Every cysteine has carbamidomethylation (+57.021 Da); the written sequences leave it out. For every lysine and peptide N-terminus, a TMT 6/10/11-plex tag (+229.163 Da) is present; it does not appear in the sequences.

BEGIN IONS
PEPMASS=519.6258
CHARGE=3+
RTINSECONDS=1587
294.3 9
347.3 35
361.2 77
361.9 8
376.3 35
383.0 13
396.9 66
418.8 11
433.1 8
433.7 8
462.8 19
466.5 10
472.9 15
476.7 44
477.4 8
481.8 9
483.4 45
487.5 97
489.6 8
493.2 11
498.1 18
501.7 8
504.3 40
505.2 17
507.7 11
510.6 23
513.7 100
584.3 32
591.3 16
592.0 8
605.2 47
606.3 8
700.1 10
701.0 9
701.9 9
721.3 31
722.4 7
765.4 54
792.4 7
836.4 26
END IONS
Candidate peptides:
- VTPGHACTQK	almost certain
PTMs: only the fixed ones
Formula: C61[13C]8H115N17[15N]2O19S
Error: +0.6 ppm
Matched intensity: 70%
Bond coverage: 6 of 9
Peptide ends: one end was not made by the enzyme
Order taken from the database: V1-G4
Ions assigned:
376.3	y1
504.3	y2
605.2	y3
765.4	y4
836.4	y5
418.8	y5 2+
487.5	y6 2+
584.3	b4
721.3	b5
361.2	b5 2+
792.4	b6
396.9	b6 2+
476.7	b7 2+
591.3	b9 2+
513.7	p-H2O 3+
505.2	y2 M+1
606.3	y3 M+1
722.4	b5 M+1

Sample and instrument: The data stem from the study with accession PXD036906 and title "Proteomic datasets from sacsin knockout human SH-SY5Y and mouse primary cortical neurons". The sample was sourced from Mus musculus. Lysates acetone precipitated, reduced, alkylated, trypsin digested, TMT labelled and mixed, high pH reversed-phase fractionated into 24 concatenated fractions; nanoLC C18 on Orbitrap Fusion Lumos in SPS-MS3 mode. Protease used: trypsin. MS2 fragmentation method: CID. MS2 resolution: low (0.5 m/z tolerance).